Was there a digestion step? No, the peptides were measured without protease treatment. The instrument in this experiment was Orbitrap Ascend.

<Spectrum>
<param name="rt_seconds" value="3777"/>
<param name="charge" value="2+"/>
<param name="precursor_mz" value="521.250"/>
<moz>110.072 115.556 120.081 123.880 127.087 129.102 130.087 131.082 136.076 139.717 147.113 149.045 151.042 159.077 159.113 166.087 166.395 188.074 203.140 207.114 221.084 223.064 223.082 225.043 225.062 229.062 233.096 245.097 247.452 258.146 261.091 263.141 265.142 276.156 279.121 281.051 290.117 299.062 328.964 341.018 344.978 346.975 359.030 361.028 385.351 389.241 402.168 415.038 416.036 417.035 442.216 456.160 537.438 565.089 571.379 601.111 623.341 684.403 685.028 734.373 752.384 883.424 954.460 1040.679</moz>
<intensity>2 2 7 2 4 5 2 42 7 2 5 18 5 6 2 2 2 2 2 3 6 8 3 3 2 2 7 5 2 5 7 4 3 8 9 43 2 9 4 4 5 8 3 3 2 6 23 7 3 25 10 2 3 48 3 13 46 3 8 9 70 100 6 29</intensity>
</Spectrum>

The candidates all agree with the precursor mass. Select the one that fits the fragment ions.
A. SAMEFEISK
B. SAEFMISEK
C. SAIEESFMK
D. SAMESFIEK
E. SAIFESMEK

Choice D, SAMESFIEK. In terms of matched b and y ions, the counts are 8 for A, 6 for B, 5 for C, 10 for D and 6 for E.

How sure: 0.99
Interpreted peaks:
| m/z | ion |
|---|---|
| 120.081 | imm F |
| 129.102 | y1-H2O |
| 130.087 | y1-NH3 |
| 131.082 | a2 |
| 147.113 | y1 |
| 159.077 | b2 |
| 233.096 | int(ME-CO) |
| 258.146 | y2-H2O |
| 261.091 | int(ME) |
| 276.156 | y2 |
| 290.117 | b3 |
| 389.241 | y3 |
| 442.216 | y7++ |
| 623.341 | y5 |
| 734.373 | y6-H2O |
| 752.384 | y6 |
| 883.424 | y7 |
| 954.460 | y8 |